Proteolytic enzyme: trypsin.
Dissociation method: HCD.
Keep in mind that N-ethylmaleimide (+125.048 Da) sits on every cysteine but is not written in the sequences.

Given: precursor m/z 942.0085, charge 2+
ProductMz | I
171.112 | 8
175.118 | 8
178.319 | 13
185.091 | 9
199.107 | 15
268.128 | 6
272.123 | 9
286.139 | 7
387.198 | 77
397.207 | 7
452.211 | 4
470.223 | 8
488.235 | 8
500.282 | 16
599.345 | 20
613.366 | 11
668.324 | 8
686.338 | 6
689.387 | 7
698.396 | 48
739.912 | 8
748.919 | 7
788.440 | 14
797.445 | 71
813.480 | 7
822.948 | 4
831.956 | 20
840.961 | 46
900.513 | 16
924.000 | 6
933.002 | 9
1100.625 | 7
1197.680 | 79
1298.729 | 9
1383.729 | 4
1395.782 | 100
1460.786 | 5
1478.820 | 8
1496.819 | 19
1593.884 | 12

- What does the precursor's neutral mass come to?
  Applying (m/z − 1.00728) × 2 yields 1882.002 Da.

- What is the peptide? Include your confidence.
  TTSPTPTPSLSSILIPDR
Certainty: 99%

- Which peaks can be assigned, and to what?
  {"171.112": "int(PT-28)", "175.118": "y1", "185.091": "b2-18", "199.107": "int(PT)", "268.128": "int(TSP-18)", "272.123": "b3-18", "286.139": "int(TSP)", "387.198": "y3", "397.207": "int(PTPT)", "470.223": "b5-18", "488.235": "b5", "500.282": "y4", "599.345": "y11(2+)", "613.366": "y5", "668.324": "b7-18", "686.338": "b7", "689.387": "y13-18(2+)", "698.396": "y13(2+)", "739.912": "y14-18(2+)", "748.919": "y14(2+)", "788.440": "y15-18(2+)", "797.445": "y15(2+)", "813.480": "y7", "831.956": "y16-18(2+)", "840.961": "y16(2+)", "900.513": "y8", "933.002": "precursor-18(2+)", "1100.625": "y10", "1197.680": "y11", "1298.729": "y12", "1383.729": "b14", "1395.782": "y13", "1478.820": "b15-18", "1496.819": "b15", "1593.884": "b16"}

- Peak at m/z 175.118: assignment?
  m/z: 175.118 | Ion: y1 | Description: the last residue (R), charge 1+